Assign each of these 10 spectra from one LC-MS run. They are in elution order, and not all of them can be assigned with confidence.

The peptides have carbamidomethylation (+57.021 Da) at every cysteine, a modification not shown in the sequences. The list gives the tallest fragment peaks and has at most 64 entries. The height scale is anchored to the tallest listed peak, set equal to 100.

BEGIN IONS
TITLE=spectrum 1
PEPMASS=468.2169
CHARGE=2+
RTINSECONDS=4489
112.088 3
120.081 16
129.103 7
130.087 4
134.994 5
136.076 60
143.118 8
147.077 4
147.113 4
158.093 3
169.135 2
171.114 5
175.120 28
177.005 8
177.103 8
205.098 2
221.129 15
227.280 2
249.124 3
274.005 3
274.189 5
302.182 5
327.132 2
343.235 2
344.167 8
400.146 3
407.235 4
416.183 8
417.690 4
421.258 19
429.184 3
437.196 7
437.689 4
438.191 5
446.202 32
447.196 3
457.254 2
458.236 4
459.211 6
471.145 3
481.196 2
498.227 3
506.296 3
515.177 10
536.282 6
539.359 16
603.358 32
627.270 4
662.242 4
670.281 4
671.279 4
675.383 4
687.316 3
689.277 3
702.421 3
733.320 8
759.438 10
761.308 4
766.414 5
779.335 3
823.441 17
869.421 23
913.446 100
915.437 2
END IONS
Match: no peptide assigned

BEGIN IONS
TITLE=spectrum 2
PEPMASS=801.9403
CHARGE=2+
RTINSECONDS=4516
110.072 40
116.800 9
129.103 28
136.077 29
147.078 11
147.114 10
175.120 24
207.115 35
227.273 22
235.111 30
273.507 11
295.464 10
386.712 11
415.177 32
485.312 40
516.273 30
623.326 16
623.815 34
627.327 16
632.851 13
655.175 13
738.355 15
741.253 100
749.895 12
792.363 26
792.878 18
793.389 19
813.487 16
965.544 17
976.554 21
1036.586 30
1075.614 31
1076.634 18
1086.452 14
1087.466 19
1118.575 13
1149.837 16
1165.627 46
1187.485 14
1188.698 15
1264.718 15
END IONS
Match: YNHLVYSQIPAAVK
Confidence: 90%
Monoisotopic mass: 1601.8566 Da
Cleavages seen: 6 of 13
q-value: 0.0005
Protein: E3 ubiquitin-protein ligase UBR5 (UBR5, O95071)
Peaks accounted for:
- 147.114: y1
- 485.312: y5
- 813.487: y8
- 976.554: y9
- 1075.614: y10
- 1188.698: y11
- 415.177: b3
- 627.327: b5
- 1118.575: b9
- 129.103: y1-H2O
- 110.072: immonium H
- 136.077: immonium Y

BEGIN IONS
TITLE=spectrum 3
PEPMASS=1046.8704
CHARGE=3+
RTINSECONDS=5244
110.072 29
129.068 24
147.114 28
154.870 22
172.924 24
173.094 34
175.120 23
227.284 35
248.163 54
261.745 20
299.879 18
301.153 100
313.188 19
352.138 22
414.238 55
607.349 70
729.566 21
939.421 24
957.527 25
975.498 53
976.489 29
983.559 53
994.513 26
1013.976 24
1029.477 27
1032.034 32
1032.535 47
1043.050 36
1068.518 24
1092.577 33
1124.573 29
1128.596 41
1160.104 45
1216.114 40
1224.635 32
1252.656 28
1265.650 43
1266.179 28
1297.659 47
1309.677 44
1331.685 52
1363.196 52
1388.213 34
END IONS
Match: TAQIMFQAYGDKQGPLHGM[Oxidation]LINTPYVTK
Confidence: 90%
Monoisotopic mass: 3137.5678 Da
Cleavages seen: 12 of 27
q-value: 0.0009
Protein: Acetyl-CoA carboxylase 1 (ACACA, Q13085)
Peaks accounted for:
- 147.114: y1
- 248.163: y2
- 607.349: y5
- 1252.656: y11
- 1043.050: y19(2+)
- 1124.573: y20(2+)
- 1160.104: y21(2+)
- 1297.659: y23(2+)
- 1363.196: y24(2+)
- 173.094: b2
- 301.153: b3
- 414.238: b4
- 1216.114: b22(2+)
- 313.188: int AQI
- 110.072: immonium H

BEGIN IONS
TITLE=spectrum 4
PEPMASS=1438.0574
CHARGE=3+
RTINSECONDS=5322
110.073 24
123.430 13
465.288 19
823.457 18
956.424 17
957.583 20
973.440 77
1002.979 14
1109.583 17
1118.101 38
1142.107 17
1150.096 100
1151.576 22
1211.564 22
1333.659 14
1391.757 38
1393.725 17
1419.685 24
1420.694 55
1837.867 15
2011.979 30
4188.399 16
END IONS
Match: unidentified

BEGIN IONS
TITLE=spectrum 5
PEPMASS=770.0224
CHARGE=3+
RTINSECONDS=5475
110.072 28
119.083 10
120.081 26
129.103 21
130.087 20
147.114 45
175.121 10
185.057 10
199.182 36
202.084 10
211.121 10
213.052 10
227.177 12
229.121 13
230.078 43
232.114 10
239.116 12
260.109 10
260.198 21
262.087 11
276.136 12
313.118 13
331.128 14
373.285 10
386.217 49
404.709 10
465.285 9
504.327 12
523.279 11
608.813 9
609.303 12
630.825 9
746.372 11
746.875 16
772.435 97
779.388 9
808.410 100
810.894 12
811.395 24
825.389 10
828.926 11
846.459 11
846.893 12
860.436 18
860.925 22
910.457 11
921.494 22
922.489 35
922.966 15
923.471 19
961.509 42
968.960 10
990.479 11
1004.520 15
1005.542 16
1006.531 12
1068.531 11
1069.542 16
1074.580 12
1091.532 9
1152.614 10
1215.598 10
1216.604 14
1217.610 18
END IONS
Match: DNTCVVEFQFM[Oxidation]LPTSHPNR
Confidence: 99%
Monoisotopic mass: 2307.0412 Da
Cleavages seen: 9 of 18
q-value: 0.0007
Protein: Acetyl-CoA carboxylase 1 (ACACA, Q13085)
Peaks accounted for:
- 175.121: y1
- 386.217: y3
- 523.279: y4
- 808.410: y7
- 404.709: y7(2+)
- 921.494: y8
- 1068.531: y9
- 1215.598: y10
- 230.078: b2
- 331.128: b3
- 213.052: b2-NH3
- 313.118: b3-H2O
- 202.084: a2
- 110.072: immonium H
- 120.081: immonium F
- 1216.604: y10 isotope
- 1217.610: y10 2nd isotope

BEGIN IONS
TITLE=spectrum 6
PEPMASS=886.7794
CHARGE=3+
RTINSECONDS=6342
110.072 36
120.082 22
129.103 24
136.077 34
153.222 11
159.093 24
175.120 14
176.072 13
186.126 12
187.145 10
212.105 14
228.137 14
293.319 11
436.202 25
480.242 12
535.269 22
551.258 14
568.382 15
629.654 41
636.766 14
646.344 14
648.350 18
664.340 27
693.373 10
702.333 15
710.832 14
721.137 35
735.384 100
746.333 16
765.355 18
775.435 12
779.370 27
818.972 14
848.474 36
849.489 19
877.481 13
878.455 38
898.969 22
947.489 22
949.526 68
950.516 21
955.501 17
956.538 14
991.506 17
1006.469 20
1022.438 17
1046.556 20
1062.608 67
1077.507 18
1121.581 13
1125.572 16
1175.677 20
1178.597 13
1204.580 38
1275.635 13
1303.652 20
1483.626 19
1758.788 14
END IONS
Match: GSGM[Oxidation]IAGESSLAYNEIITISLVTCR
Confidence: 90%
Monoisotopic mass: 2657.3041 Da
Cleavages seen: 11 of 24
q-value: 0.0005
Protein: Acetyl-CoA carboxylase 1 (ACACA, Q13085)
Peaks accounted for:
- 175.120: y1
- 436.202: y3
- 535.269: y4
- 648.350: y5
- 735.384: y6
- 848.474: y7
- 949.526: y8
- 1062.608: y9
- 1175.677: y10
- 1006.469: b11
- 1077.507: b12
- 1483.626: b15
- 136.077: immonium Y

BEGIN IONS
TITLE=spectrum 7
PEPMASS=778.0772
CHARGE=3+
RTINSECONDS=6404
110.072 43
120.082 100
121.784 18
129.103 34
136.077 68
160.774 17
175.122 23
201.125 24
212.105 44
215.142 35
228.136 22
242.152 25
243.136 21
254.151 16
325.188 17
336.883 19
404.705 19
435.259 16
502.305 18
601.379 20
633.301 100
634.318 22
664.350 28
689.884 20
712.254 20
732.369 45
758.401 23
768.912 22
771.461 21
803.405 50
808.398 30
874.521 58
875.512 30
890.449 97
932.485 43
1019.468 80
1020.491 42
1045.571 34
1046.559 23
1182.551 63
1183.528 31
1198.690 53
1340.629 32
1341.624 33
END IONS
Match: unassigned

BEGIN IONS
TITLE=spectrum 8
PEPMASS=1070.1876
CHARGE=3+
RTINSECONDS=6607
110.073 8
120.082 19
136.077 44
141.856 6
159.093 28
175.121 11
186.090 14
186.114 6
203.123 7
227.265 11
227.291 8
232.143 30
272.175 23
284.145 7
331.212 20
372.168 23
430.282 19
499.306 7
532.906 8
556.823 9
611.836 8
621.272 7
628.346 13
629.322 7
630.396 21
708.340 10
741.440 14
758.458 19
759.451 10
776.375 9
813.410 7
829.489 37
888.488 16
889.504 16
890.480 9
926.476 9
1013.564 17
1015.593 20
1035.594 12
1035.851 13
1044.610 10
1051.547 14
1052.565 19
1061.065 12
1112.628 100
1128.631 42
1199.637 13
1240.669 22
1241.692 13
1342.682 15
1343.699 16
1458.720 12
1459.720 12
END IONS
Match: GQWLSGFFDYGSFSEIM[Oxidation]QPWAQTVVVGR
Confidence: 90%
Monoisotopic mass: 3207.5124 Da
Cleavages seen: 13 of 27
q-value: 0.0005
Protein: Acetyl-CoA carboxylase 1 (ACACA, Q13085)
Peaks accounted for:
- 175.121: y1
- 232.143: y2
- 331.212: y3
- 430.282: y4
- 630.396: y6
- 758.458: y7
- 829.489: y8
- 1015.593: y9
- 1112.628: y10
- 556.823: y10(2+)
- 1240.669: y11
- 186.090: b2
- 372.168: b3
- 776.375: b7
- 741.440: y7-NH3
- 611.836: y11-H2O(2+)
- 120.082: immonium F
- 136.077: immonium Y
- 159.093: immonium W
Probable co-eluting peptide: MVGYVSAGTVEYLYSQDGSFYFLELNPR, 3+, precursor 1069.19. Ions: y2 272.175, y4 499.306, y5 628.346, b7 708.340, y11 1342.682

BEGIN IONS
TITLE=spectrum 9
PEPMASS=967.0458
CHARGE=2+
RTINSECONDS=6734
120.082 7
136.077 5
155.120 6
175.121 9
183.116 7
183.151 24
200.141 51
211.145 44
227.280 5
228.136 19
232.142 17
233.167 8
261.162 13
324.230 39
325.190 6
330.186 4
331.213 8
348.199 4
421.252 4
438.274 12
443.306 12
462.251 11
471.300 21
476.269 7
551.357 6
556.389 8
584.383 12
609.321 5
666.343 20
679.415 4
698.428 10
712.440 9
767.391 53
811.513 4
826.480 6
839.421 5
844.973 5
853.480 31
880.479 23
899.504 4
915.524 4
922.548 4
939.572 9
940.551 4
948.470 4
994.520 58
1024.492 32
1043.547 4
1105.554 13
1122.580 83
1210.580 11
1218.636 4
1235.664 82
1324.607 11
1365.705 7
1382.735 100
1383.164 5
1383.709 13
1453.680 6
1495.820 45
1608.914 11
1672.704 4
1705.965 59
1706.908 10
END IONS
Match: NIPLLFLQNITGFMVGR
Confidence: 99%
Monoisotopic mass: 1932.0655 Da
Cleavages seen: 15 of 16
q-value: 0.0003
Protein: Methylcrotonoyl-CoA carboxylase beta chain, mitochondrial (MCCC2, Q9HCC0)
Peaks accounted for:
- 175.121: y1
- 232.142: y2
- 331.213: y3
- 462.251: y4
- 609.321: y5
- 666.343: y6
- 767.391: y7
- 880.479: y8
- 994.520: y9
- 1122.580: y10
- 1235.664: y11
- 1382.735: y12
- 1495.820: y13
- 1608.914: y14
- 1705.965: y15
- 853.480: y15(2+)
- 228.136: b2
- 325.190: b3
- 438.274: b4
- 551.357: b5
- 698.428: b6
- 811.513: b7
- 939.572: b8
- 1105.554: y10-NH3
- 1218.636: y11-NH3
- 1365.705: y12-NH3
- 844.973: y15-NH3(2+)
- 421.252: b4-NH3
- 922.548: b8-NH3
- 200.141: a2
- 183.151: int IP-CO
- 211.145: int IP
- 233.167: int LF-CO
- 261.162: int LF
- 324.230: int IPL
- 471.300: int PLLF
- 584.383: int PLLFL
- 712.440: int PLLFLQ
- 120.082: immonium F

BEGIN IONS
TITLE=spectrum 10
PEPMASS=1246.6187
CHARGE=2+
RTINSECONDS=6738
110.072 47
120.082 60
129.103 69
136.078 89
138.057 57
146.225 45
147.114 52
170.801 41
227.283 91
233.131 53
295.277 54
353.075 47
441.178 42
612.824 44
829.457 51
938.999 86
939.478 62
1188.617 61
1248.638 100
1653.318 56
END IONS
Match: unidentified

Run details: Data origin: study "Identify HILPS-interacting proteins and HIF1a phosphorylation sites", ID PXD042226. The sample under study is from Homo sapiens. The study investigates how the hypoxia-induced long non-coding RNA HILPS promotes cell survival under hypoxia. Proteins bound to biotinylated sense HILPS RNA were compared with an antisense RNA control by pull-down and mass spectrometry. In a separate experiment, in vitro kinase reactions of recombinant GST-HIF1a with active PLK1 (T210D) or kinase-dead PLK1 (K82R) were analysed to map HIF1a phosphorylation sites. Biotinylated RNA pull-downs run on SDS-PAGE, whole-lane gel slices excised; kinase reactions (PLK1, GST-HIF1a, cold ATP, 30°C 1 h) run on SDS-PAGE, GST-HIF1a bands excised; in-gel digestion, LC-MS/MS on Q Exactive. Conditions of this sample: material: RNA pull-down eluate; treatment: bait: biotinylated antisense HILPS RNA (control). Protein cleavage by trypsin. Note that the data were acquired on Q Exactive with HCD fragmentation.